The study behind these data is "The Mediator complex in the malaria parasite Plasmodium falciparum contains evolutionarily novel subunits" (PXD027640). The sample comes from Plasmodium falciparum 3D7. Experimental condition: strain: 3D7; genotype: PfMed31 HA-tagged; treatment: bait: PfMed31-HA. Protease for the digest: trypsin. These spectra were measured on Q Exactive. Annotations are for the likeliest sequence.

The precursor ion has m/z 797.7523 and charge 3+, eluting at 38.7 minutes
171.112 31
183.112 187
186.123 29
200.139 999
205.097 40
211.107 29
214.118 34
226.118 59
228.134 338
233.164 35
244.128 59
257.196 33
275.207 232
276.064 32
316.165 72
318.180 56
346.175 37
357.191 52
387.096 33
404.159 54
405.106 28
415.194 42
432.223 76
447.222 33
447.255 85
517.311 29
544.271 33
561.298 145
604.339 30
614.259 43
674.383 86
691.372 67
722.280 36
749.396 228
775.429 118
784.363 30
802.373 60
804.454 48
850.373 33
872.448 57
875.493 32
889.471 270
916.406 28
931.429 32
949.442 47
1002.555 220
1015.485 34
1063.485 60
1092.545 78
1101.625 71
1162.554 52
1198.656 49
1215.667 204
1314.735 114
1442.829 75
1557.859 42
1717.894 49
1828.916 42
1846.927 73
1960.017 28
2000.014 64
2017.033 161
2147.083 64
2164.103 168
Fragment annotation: 275.21 is y2 +KK, 447.26 is y4 +GD, 561.30 is y5 +N, 674.38 is y6 +L, 775.43 is y7 +T, 889.47 is y8 +N, 1002.56 is y9 +L, 1101.63 is y10 +V, 1215.67 is y11 +N, 1314.74 is y12 +V, 1442.83 is y13 +K, 1557.86 is y14 +D, 1717.89 is y15 +C(+57.02), 1846.93 is y16 +E, 1960.02 is y17 +I, 2017.03 is y18 +G, 2164.10 is y19 +F, 228.13 is b2 +NL, 432.22 is b4 +FG, 257.20 is y2-H2O, 544.27 is y5-NH3, 872.45 is y8-NH3, 1828.92 is y16-H2O, 2000.01 is y18-NH3, 2147.08 is y19-NH3, 211.11 is b2-NH3, 357.19 is b3-H2O, 415.19 is b4-NH3, 200.14 is a2, 171.11 is int(GI), 186.12 is int(VN-CO), 205.10 is int(FG), 214.12 is int(VN), 244.13 is int(DK), 276.06 is int(C(+57.02)D), 318.18 is int(LFG), 387.10 is int(EC(+57.02)D-H2O), 404.16 is int(C(+57.02)DK), 405.11 is int(EC(+57.02)D), 447.22 is int(FGIE)
Leading candidate: NLFGIEC(+57.02)DKVNVLNTLNGDKK
Reliability: 99%
Could also be: none in contention
Monoisotopic mass: 2390.2264 Da
Precursor mass error: +3.6 ppm
Explained intensity: 76%
Bonds covered: 17 of 20
From protein: 60S ribosomal protein L23 (PF3D7_1323400, Q8IE82)
Neutral mass: 2390.235 Da
Residues whose order the peaks leave open: N1-L2, G18-D19